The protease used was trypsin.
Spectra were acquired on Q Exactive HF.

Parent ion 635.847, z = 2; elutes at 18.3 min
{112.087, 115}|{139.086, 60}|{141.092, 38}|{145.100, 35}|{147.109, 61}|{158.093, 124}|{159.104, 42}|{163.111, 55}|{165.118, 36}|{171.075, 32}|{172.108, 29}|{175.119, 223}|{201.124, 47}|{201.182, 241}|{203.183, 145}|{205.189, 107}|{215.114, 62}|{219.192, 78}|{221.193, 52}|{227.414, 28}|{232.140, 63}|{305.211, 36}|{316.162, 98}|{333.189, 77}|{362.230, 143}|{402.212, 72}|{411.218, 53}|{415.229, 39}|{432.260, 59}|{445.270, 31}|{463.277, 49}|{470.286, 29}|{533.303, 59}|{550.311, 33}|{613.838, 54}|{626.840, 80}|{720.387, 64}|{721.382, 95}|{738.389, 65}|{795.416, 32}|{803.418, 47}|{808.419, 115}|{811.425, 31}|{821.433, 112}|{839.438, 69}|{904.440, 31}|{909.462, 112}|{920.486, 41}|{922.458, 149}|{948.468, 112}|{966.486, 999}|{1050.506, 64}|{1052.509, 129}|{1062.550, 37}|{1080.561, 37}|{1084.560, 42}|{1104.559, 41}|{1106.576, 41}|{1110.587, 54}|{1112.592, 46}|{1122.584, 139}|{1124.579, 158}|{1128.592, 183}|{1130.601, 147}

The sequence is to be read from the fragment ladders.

Charge 2+ and m/z 635.847 put the neutral mass of the precursor at 1269.679 Da.

From the C-terminus, the y series, with water plus one proton (19.018) as its origin:
y1 175.119: +156.101 = R
y2 232.140: +57.021 = G
y3 333.189: +101.049 = T
y4 432.260: +99.071 = V
y5 533.303: +101.043 = T
y7 721.382: +188.079 = possibly G + M, or S + T (order not shown)
y8 808.419: +87.037 = S
y9 909.462: +101.043 = T
From the last y ion to the whole peptide (MH+): 361.22 = G with the terminal +304.21

b series, reading in from the N-terminus, initial value a proton (1.007):
b1 362.230: +361.223 = G with the terminal +304.21
b2 463.277: +101.047 = T
b3 550.311: +87.034 = S
b5 738.389: +188.078 = possibly G + M, or S + T (order not shown)
b6 839.438: +101.049 = T

Together the steps give (+304.21)-GTS{188.078}TVTGR, with each open stretch written as its mass.

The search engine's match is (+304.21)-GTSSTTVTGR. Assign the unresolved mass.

188.078: ST, 188.080 by calculation
The peptide's calculated mass is 1269.683 Da.

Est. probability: 99%
Labelled peaks:
112.09	R-NH3 immonium
158.09	y1-NH3
175.12	y1
215.11	y2-NH3
232.14	y2
305.21	tag ion
316.16	y3-NH3
333.19	y3
362.23	b1
415.23	y4-NH3
432.26	y4
445.27	b2-H2O
463.28	b2
533.30	y5
550.31	b3
626.84	p-H2O^2+
720.39	b5-H2O
721.38	y7
738.39	b5
808.42	y8
821.43	b6-H2O
839.44	b6
909.46	y9
920.49	b7-H2O